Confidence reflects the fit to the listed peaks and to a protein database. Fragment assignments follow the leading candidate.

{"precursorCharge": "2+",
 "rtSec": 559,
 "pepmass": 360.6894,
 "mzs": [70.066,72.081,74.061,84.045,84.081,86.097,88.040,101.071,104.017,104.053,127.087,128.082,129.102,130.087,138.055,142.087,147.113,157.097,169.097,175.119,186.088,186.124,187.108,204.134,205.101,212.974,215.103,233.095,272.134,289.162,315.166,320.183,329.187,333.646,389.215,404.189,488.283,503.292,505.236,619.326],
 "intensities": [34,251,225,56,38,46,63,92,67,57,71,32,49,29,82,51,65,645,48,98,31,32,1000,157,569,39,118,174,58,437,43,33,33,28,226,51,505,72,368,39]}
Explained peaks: y1 +K at 147.113; y2 +G at 204.134; y4 +GQ at 389.215; y5 +V at 488.283; y6 +M at 619.326; b2 +TM at 233.095; y1-H2O at 129.102; y1-NH3 at 130.087; y2-H2O at 186.124; y2-NH3 at 187.108; y3-NH3 at 315.166; a1 at 74.061; a2 at 205.101; VG internal at 157.097; GQ internal at 186.088; immonium V at 72.081; immonium Q-NH3 at 84.045; immonium K-NH3 at 84.081; immonium Q at 101.071; immonium M at 104.053
Call: TMVGQGK - very strong
Chemical formula: C29H53N9O10S; Calculated mass: 719.3636 Da; Precursor error: +0.9 ppm; Explained intensity: 70%; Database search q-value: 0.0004; Protein: Delta-1-pyrroline-5-carboxylate dehydrogenase, mitochondrial (ALDH4A1, A7YWE4); Protein positions: 147-153; Organism: Bos taurus; Precursor neutral mass: 719.364 Da

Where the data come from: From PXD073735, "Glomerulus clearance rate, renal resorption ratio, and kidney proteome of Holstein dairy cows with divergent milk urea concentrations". Sample origin: Bos taurus. Sample conditions: strain: German Holstein; material: kidney cortex and medulla; medium: total mixed ration, 15% crude protein. Protein digestion was performed with trypsin. Acquired on Q Exactive HF.